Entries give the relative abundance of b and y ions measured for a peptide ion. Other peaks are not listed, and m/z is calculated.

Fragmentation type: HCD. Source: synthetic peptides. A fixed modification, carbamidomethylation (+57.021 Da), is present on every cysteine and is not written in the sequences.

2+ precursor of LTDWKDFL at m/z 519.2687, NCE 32
132.102 380 y1
215.139 789 b2
279.170 100 y2
330.166 70 b3
412.203 130 y6²⁺
522.292 999 y4
708.372 859 y5
759.367 220 b6
823.398 989 y6
906.436 310 b7
924.446 879 y7

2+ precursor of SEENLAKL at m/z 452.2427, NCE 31
132.102 240 y1
217.082 999 b2
260.197 829 y2
331.234 509 y3
346.124 110 b3
444.318 190 y4
460.167 110 b4
558.361 320 y5
573.251 140 b5
644.289 40 b6
687.404 769 y6
816.446 80 y7

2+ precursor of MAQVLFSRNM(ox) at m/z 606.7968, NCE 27
166.053 50 y1
203.085 110 b2
280.096 50 y2
331.143 679 b3
335.652 20 y5²⁺
392.195 30 y6²⁺
430.212 280 b4
436.197 90 y3
505.758 80 y8²⁺
523.229 400 y4
541.277 20 y9²⁺
543.296 130 b5
670.298 949 y5
690.364 30 b6
783.382 999 y6
882.450 490 y7
933.497 60 b8
1010.509 120 y8
1047.540 30 b9
1081.546 50 y9

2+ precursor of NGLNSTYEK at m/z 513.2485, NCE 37
147.113 440 y1
172.072 999 b2
276.155 380 y2
285.156 430 b3
439.219 549 y3
540.266 330 y4
627.298 549 y5
741.341 979 y6
854.425 170 y7
911.447 170 y8

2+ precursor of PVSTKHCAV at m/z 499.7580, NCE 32
118.086 70 y1
197.128 110 b2
284.160 220 b3
349.154 110 y3
405.700 160 b7²⁺
441.219 310 b8²⁺
486.213 410 y4
614.308 250 y5
715.356 999 y6

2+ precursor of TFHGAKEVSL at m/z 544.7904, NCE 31
110.071 330 immonium H
132.102 170 y1
219.134 549 y2
249.123 80 b2
318.202 10 y3
321.672 10 b6²⁺
386.182 360 b3
420.732 999 y8²⁺
435.727 130 b8²⁺
443.204 50 b4
447.245 10 y4
479.243 90 b9²⁺
494.267 80 y9²⁺
514.241 130 b5
575.340 50 y5
642.336 80 b6
646.377 40 y6
703.398 270 y7
771.378 130 b7
840.457 250 y8
870.447 190 b8
957.479 30 b9

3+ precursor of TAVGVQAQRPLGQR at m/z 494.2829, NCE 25
173.092 270 b2
175.119 10 y1
272.160 40 b3
329.182 20 b4
427.751 20 y7²⁺
428.250 10 b5
463.270 60 y8²⁺
504.783 50 b10²⁺
527.299 160 y9²⁺
570.336 20 y5
576.833 110 y10²⁺
605.344 999 y11²⁺
654.878 959 y12²⁺
690.397 80 y13²⁺
854.495 20 y7

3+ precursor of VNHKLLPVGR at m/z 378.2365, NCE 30
175.119 70 y1
214.119 30 b2
214.634 360 y4²⁺
232.140 140 y2
271.176 20 y5²⁺
296.682 50 b5²⁺
331.209 290 y3
351.178 80 b3
353.224 50 b6²⁺
428.262 999 y4
460.295 60 y8²⁺
479.272 70 b4
517.317 40 y9²⁺
541.346 80 y5
592.357 140 b5
654.430 130 y6
705.441 30 b6
782.525 70 y7

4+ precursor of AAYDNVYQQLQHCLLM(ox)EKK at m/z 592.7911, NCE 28
143.081 210 b2
147.113 70 y1
275.208 80 y2
421.172 40 b4
535.215 140 b5
537.775 60 y8²⁺
551.286 80 y4
578.960 200 y13³⁺
601.805 60 y9²⁺
634.283 190 b6
649.997 80 y15³⁺
658.347 250 y10²⁺
664.370 60 y5
688.340 110 y16³⁺
722.376 370 y11²⁺
742.694 260 y17³⁺
766.373 60 y18³⁺
786.405 410 y12²⁺
867.937 999 y13²⁺
917.471 160 y14²⁺
937.485 40 y7
974.493 190 y15²⁺
1032.006 150 y16²⁺
1074.543 40 y8

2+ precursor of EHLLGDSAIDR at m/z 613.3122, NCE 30
175.119 353 y1
267.109 999 b2
380.193 705 b3
493.277 118 b4
548.791 176 y10²⁺
561.299 353 y5
676.326 118 y6
733.348 940 y7
846.432 999 y8
959.516 881 y9
1051.505 59 b10

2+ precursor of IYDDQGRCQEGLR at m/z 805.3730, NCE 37
175.119 380 y1
277.155 71 b2
345.224 214 y3
474.267 48 y4
552.272 999 y9²⁺
609.786 404 y10²⁺
667.299 71 y11²⁺
762.356 143 y6
848.390 24 b7
1265.521 48 b10